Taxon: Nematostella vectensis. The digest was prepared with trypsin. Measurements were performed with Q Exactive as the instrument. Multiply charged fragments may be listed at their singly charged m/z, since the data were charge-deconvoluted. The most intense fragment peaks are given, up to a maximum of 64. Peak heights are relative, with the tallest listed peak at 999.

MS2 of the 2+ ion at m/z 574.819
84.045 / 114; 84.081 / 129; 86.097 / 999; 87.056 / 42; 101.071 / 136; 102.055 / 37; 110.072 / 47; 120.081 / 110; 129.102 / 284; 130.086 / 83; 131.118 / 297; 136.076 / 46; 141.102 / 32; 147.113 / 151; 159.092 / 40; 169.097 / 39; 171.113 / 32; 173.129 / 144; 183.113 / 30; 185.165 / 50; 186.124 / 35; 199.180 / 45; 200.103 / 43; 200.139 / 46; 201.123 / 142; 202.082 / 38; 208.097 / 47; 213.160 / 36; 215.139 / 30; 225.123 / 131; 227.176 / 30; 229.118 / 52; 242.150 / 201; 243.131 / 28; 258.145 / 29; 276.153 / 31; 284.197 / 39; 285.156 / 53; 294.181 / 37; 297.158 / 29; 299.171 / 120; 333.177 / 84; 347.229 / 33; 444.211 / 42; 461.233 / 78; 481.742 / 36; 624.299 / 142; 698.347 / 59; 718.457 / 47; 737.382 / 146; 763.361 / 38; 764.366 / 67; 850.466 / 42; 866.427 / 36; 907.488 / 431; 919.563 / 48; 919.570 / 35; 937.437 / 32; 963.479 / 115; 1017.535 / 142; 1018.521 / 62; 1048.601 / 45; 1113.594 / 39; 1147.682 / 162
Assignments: y1 147.113, y2 276.153, y3 333.177, y4 461.233, y5 624.299, y6 737.382, y7 850.466, y8 907.488, b2 242.150, b3 299.171, y1-H2O 129.102, y1-NH3 130.086, y2-H2O 258.145, y4-NH3 444.211, y9-H2O 1017.535, y9-NH3 1018.521, b2-NH3 225.123, internal-GL 171.113, internal-LL-CO 199.180, internal-LL 227.176, internal-GLL 284.197, imm. E-H2O 84.045, imm. K-NH3 84.081, imm. L/I 86.097, imm. Q 101.071, imm. E 102.055, imm. Y 136.076
Candidate sequences:
#1 LQGLLYQGEK - almost certain, 99%
Modified residues: none; Formula: C52H85N13O16; Monoisotopic mass: 1147.6237 Da; Matched intensity: 63%; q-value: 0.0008; Protein match: Uncharacterized protein (NEMVEDRAFT_v1g241481, A7RY46); Position in protein: 83-92; Species: Nematostella vectensis; Observed mass: 1147.623 Da; Termini: one end was not made by the enzyme; Order not shown by the fragments: L1-Q2